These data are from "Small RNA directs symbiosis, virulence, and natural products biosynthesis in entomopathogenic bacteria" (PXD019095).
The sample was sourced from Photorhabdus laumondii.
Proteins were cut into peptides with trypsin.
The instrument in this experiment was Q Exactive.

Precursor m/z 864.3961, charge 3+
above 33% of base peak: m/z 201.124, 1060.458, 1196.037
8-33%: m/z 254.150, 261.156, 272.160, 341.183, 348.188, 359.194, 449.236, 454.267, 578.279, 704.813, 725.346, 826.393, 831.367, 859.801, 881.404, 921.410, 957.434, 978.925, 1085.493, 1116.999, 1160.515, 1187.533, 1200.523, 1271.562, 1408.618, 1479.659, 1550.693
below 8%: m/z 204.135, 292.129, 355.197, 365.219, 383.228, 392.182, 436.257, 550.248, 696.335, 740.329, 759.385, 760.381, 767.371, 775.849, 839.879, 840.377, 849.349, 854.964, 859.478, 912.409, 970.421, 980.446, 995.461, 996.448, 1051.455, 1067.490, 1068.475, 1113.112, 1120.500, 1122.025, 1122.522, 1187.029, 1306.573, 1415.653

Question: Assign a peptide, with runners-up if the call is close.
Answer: TVASLYDYQAAHADQMTFETSGGK
Certainty: 0.99

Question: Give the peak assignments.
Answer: b2 201.124 | y2 204.135 | b3-H2O 254.150 | y3 261.156 | b3 272.160 | internal YQ 292.129 | b4-H2O 341.183 | y4 348.188 | b4 359.194 | internal LYD 392.182 | y5 449.236 | b5-H2O 454.267 | y6 578.279 | b13^2 696.335 | y13^2 704.813 | y7 725.346 | y14^2 740.329 | y15^2 775.849 | y8 826.393 | y16-NH3^2 831.367 | y16^2 839.879 | y16^2 M+1 840.377 | y17-H2O^2 912.409 | y17^2 921.410 | y9 957.434 | y18^2 978.925 | y19-H2O^2 1051.455 | y19^2 1060.458 | y10-H2O 1067.490 | y10-NH3 1068.475 | y10 1085.493 | y20^2 1116.999 | y21^2 1160.515 | y22-H2O^2 1187.029 | y22-H2O^2 M+1 1187.533 | y22^2 1196.037 | y11 1200.523 | y12 1271.562 | y13 1408.618 | y14 1479.659 | y15 1550.693

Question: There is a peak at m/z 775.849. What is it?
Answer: The identity of the m/z 775.849 peak is y15^2: the last 15 residues (AAHADQMTFETSGGK), charge 2+.

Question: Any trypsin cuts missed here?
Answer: Missed cleavages: none.

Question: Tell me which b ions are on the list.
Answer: b2, b3, b4 and b13.